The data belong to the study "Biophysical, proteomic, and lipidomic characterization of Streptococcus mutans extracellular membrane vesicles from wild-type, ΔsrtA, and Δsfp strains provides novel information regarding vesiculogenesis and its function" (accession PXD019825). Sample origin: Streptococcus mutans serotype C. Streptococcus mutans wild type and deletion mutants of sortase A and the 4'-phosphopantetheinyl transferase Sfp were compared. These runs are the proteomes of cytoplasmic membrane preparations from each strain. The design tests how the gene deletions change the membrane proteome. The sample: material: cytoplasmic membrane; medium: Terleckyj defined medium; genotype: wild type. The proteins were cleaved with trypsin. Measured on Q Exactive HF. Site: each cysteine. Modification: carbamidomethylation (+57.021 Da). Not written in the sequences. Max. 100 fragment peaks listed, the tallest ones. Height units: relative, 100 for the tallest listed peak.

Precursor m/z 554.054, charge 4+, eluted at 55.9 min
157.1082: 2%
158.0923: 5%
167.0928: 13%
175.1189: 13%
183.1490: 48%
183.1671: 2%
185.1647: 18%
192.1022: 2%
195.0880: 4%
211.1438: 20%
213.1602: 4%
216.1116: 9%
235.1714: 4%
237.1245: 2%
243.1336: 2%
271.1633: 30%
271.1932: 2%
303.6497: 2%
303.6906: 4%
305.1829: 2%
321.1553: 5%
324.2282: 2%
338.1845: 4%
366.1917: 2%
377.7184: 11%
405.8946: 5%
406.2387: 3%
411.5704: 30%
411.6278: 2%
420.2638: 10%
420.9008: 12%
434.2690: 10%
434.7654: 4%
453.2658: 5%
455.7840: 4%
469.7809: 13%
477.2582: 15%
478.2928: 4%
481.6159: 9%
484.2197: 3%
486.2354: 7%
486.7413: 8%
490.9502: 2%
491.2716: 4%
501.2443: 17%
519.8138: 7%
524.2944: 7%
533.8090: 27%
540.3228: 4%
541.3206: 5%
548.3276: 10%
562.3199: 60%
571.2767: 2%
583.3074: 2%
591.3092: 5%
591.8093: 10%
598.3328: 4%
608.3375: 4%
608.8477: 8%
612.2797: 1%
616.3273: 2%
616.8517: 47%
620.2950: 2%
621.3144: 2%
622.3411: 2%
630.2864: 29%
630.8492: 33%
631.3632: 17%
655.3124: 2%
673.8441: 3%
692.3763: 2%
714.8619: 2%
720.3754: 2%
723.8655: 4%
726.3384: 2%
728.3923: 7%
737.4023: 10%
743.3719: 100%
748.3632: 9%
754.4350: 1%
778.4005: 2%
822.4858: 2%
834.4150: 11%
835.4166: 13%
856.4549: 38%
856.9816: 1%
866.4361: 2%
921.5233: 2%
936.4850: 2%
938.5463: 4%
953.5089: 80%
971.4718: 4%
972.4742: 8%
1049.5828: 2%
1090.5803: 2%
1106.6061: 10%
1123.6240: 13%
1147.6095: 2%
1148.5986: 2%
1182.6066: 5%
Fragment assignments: 175.1189 y1; 338.1845 y2; 501.2443 y3; 630.2864 y4; 743.3719 y5; 856.4549 y6; 953.5089 y7; 477.2582 y7++; 1090.5803 y8; 673.8441 y11++; 157.1082 b2++; 541.3206 b4; 271.1633 b4++; 754.4350 b6; 377.7184 b6++; 938.5463 b8; 469.7809 b8++; 533.8090 b9++; 1123.6240 b10; 562.3199 b10++; 630.8492 b11++; 420.9008 b11+++; 490.9502 b13+++; 856.9816 b15++; 158.0923 y1-NH3; 321.1553 y2-NH3; 484.2197 y3-NH3; 612.2797 y4-H2O; 726.3384 y5-NH3; 936.4850 y7-NH3; 778.4005 y13-H2O++; 524.2944 b4-NH3; 737.4023 b6-NH3; 921.5233 b8-NH3; 1049.5828 b9-NH3; 1106.6061 b10-NH3; 622.3411 b11-NH3++; 167.0928 internal GH-CO; 183.1490 internal PI-CO; 195.0880 internal GH; 211.1438 internal PI; 243.1336 internal IE; 324.2282 internal PII
Best match: RRLDVNIAQGHPIIEYYR - 0.99
Mods: none
Formula: C99H157N31O27
Monoisotopic mass: 2212.1865 Da
Backbone bonds with an ion: 14 of 17
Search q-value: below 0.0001
Protein: Adenylate kinase (adk, Q8DS33)
Species: Streptococcus mutans